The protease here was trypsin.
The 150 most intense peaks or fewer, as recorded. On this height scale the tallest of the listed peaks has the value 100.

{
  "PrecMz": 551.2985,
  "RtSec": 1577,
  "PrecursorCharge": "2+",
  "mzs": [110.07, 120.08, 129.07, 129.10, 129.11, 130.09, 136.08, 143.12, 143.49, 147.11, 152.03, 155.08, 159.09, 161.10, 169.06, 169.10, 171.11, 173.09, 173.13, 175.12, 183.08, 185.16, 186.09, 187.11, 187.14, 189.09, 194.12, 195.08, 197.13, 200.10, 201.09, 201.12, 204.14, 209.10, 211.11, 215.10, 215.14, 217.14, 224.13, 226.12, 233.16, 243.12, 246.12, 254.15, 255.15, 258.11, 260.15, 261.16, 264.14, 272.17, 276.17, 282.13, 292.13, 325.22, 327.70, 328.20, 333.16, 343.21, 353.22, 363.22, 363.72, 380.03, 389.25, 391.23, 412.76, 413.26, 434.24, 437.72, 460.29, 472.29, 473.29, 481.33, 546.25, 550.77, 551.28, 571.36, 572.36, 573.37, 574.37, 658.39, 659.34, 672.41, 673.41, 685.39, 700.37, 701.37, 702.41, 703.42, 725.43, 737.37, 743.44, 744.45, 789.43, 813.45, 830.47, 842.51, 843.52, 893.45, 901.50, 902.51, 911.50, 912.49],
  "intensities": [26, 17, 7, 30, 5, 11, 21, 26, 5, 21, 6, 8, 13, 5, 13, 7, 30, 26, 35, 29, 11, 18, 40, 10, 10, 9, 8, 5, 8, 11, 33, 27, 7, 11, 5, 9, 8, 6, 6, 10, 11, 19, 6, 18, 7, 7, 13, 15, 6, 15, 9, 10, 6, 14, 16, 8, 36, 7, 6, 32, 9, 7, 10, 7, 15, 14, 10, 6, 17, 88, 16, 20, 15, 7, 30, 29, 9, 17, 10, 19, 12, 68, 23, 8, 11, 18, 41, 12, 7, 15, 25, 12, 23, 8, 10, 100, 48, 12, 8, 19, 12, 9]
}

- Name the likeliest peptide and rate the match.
  EAAQELALTR
Match confidence: 0.99

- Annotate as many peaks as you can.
  702.41 -> y_6+ | 201.09 -> b_2+ | 175.12 -> y_1+ | 173.09 -> a_2+ | 460.29 -> y_4+ | 573.37 -> y_5+ | 703.42 -> y_6+ isotope | 183.08 -> b_2-H2O+ | 389.25 -> y_3+ | 830.47 -> y_7+ | 574.37 -> y_5+ isotope | 276.17 -> y_2+ | 685.39 -> y_6-NH3+ | 813.45 -> y_7-NH3+ | 901.50 -> y_8+